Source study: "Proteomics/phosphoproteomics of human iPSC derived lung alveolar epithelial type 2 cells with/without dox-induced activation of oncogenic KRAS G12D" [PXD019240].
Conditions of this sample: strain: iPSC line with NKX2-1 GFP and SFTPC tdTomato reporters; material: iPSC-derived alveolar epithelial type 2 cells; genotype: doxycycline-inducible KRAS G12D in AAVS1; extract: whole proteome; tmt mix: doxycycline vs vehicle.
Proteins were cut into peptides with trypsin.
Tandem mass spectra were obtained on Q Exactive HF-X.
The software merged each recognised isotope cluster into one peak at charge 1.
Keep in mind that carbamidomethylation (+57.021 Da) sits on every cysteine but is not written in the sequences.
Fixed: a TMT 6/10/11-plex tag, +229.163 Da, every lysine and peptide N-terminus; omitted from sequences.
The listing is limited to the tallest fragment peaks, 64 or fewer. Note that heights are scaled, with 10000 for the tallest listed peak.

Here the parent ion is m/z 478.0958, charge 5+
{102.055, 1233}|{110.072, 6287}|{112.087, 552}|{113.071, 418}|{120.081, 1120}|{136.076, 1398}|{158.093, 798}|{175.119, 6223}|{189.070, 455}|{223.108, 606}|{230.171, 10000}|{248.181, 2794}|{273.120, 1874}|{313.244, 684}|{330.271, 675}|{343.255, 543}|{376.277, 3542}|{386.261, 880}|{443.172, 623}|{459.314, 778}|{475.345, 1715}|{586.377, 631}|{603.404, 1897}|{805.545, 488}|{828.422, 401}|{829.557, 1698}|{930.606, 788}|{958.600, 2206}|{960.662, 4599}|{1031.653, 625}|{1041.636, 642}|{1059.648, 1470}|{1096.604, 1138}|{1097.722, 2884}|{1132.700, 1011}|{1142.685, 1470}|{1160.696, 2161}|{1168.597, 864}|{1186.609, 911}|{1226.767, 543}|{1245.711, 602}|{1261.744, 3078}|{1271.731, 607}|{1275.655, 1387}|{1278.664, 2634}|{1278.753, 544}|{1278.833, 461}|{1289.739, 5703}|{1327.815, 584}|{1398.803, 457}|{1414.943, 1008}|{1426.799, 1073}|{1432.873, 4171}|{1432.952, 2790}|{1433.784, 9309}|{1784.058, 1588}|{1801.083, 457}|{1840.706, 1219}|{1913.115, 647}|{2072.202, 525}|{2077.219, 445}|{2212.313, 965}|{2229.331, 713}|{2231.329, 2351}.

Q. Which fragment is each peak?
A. y1 (376.277), y2 (475.345), y3 (603.404), y4 (960.662), y5 (1097.722), y6 (1226.767), y7 (1327.815), b1 (343.255), b3 (829.557), b4 (958.600), b5 (1059.648), b6 (1160.696), b7 (1289.739), b8 (1426.799), b9 (1784.058), y3-NH3 (586.377), b5-H2O (1041.636), b6-H2O (1142.685), b7-H2O (1271.731), a4 (930.606), a5 (1031.653), a6 (1132.700), a7 (1261.744), a8 (1398.803), imm. E (102.055), imm. H (110.072), whole tag (230.171)

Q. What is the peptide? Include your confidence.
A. LEKETTEHKQVK
Match confidence: 99%

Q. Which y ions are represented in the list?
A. y1, y2, y3, y4, y5, y6 and y7.

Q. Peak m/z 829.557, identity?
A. m/z 829.557 = b3; the first 3 residues (LEK), charge 1+.

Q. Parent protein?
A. Disheveled-associated activator of morphogenesis 1 (DAAM1, Q9Y4D1), residues 494 to 505.

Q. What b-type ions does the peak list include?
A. b1, b3, b4, b5, b6, b7, b8 and b9.